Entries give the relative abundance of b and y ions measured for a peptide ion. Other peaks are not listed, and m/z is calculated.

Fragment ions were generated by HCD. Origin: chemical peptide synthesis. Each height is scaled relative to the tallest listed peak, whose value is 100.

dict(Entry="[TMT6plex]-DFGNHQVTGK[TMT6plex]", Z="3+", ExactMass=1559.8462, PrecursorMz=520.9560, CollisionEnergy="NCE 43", mass_to_charge=[345.20, 376.28, 400.70, 433.30, 464.73, 492.27, 534.34, 549.29, 633.41, 663.33, 761.47, 800.39, 928.45], rel=[22, 15, 33, 44, 16, 14, 74, 23, 41, 100, 7, 13, 1], assignment=["b1", "y1", "b5^2", "y2", "b6^2", "b2", "y3", "b3", "y4", "b4", "y5", "b5", "b6"])

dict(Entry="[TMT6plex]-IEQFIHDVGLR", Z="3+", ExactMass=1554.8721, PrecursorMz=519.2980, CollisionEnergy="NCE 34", mass_to_charge=[175.12, 288.20, 343.25, 345.22, 348.69, 405.24, 444.29, 472.30, 478.77, 499.29, 542.80, 556.80, 559.32, 600.36, 606.33, 607.32, 634.85, 696.38, 747.42, 809.46, 860.51, 956.53], rel=[19, 1, 11, 15, 100, 8, 63, 25, 3, 12, 2, 25, 73, 77, 3, 2, 8, 75, 68, 10, 27, 3], assignment=["y1", "y2", "b1", "y3", "y6^2", "y7^2", "y4", "b2", "y8^2", "b6^2", "y9^2", "b7^2", "y5", "b3", "b8^2", "y10^2", "b9^2", "y6", "b4", "y7", "b5", "y8"])

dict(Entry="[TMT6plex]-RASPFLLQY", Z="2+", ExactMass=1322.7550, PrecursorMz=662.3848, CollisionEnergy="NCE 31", mass_to_charge=[182.08, 310.14, 386.27, 394.73, 423.22, 451.28, 507.82, 544.34, 571.85, 788.46, 901.55, 1014.63, 1142.69], rel=[7, 12, 2, 19, 4, 64, 72, 6, 100, 23, 59, 65, 8], assignment=["y1", "y2", "b1", "b5^2", "y3", "b6^2", "b7^2", "b3", "b8^2", "b5", "b6", "b7", "b8"])

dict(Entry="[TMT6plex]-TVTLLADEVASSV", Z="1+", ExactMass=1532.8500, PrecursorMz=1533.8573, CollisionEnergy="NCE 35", mass_to_charge=[205.12, 331.22, 430.29, 531.33, 644.42, 757.50, 828.54, 943.57, 1072.61, 1171.68, 1242.71], rel=[1, 42, 46, 100, 94, 60, 24, 59, 36, 10, 4], assignment=["y2", "b1", "b2", "b3", "b4", "b5", "b6", "b7", "b8", "b9", "b10"])

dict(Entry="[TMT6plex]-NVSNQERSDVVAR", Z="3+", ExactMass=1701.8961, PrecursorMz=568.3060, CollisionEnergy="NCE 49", mass_to_charge=[175.12, 246.16, 344.21, 345.22, 401.73, 443.28, 444.29, 529.28, 530.31, 559.32, 572.80, 630.31, 630.82, 644.36, 646.35, 679.85, 772.42, 901.46], rel=[100, 17, 78, 16, 3, 44, 55, 5, 24, 11, 2, 54, 26, 19, 20, 2, 7, 6], assignment=["y1", "y2", "b1", "y3", "y7^2", "b2", "y4", "b7^2", "b3", "y5", "b8^2", "b9^2", "y11^2", "b4", "y6", "b10^2", "b5", "b6"])

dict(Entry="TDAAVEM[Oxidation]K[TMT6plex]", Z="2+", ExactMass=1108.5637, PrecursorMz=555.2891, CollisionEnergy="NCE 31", mass_to_charge=[217.08, 288.12, 359.16, 376.21, 376.28, 411.73, 447.25, 458.22, 523.31, 587.27, 652.35, 751.42, 822.46, 893.50], rel=[29, 66, 57, 15, 28, 5, 4, 12, 41, 1, 100, 48, 14, 5], assignment=["b2", "b3", "b4", "y4^2", "y1", "y5^2", "y6^2", "b5", "y2", "b6", "y3", "y4", "y5", "y6"])